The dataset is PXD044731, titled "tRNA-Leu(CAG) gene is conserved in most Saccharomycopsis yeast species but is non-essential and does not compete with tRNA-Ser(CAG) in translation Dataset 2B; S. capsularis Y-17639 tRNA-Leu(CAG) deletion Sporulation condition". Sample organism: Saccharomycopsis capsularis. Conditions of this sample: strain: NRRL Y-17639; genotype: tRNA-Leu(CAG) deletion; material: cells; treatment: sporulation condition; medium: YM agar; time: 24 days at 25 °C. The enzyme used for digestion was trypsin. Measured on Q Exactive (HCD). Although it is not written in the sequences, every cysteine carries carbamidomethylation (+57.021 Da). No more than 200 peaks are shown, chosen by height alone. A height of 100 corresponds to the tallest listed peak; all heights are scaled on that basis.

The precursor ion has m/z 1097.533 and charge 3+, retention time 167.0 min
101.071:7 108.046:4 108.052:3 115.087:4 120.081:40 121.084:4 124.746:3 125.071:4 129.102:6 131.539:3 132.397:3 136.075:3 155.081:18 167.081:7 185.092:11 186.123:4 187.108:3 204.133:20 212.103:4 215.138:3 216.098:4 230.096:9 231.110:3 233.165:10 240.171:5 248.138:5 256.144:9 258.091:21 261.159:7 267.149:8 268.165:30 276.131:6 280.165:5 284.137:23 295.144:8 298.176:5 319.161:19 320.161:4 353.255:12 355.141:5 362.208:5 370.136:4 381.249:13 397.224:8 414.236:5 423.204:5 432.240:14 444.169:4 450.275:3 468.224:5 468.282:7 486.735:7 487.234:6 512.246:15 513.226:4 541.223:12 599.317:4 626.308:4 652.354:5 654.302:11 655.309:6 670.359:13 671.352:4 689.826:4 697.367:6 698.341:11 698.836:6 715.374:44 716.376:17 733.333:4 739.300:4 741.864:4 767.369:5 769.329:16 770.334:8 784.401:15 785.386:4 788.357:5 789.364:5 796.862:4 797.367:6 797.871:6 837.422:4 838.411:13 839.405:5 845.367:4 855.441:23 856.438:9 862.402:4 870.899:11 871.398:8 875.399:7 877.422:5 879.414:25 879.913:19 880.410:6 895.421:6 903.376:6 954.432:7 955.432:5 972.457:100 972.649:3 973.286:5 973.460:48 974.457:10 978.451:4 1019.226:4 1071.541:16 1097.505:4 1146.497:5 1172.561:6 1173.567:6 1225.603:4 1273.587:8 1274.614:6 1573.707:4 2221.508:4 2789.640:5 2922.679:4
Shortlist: {"PGLLSMANAGPNTNGSQFFITTVPCPWLDGK": 0.99}
Modified residues: only the fixed ones
Formula: C147H224N38O44S2
Theoretical neutral mass: 3289.5900 Da
Bonds covered: 16 of 30
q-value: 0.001
Protein match: Peptidyl-prolyl cis-trans isomerase (DASC09_021490, A0AAV5QJB2)
Residues: 93-123
Annotated peaks:
- 204.133: y2
- 319.161: y3
- 432.240: y4
- 715.374: y6
- 875.399: y7
- 972.457: y8
- 486.735: y8²⁺
- 1071.541: y9
- 1172.561: y10
- 155.081: b2
- 268.165: b3
- 381.249: b4
- 468.282: b5
- 599.317: b6
- 670.359: b7
- 784.401: b8
- 855.441: b9
- 129.102: y1-H2O
- 186.123: y2-H2O
- 187.108: y2-NH3
- 414.236: y4-H2O
- 697.367: y6-H2O
- 698.341: y6-NH3
- 954.432: y8-H2O
- 450.275: b5-H2O
- 652.354: b7-H2O
- 767.369: b8-NH3
- 837.422: b9-H2O
- 838.411: b9-NH3
- 895.421: b10-NH3
- 240.171: a3
- 353.255: a4
- 212.103: internal-PN
- 215.138: internal-IT
- 216.098: internal-NT
- 230.096: internal-PC-CO
- 233.165: internal-FI-CO
- 256.144: internal-PW-CO
- 258.091: internal-PC
- 261.159: internal-FI
- 267.149: internal-FF-CO
- 280.165: internal-TVP-H2O
- 284.137: internal-PW
- 295.144: internal-FF
- 298.176: internal-TVP
- 355.141: internal-PCP
- 362.208: internal-FIT
- 397.224: internal-PWL
- 423.204: internal-QFF
- 444.169: internal-CPW
- 512.246: internal-PWLD
- 541.223: internal-PCPW
- 654.302: internal-PCPWL
- 769.329: internal-PCPWLD
- 101.071: imm Q
- 120.081: imm F
- 121.084: imm F iso1
- 320.161: y3 iso1
- 487.234: y8²⁺ iso1
- 655.309: internal-PCPWL iso1
- 716.376: y6 iso1
- 770.334: internal-PCPWLD iso1
- 856.438: b9 iso1
- 955.432: y8-H2O iso1
- 973.460: y8 iso1
- 974.457: y8 iso2
- 1173.567: y10 iso1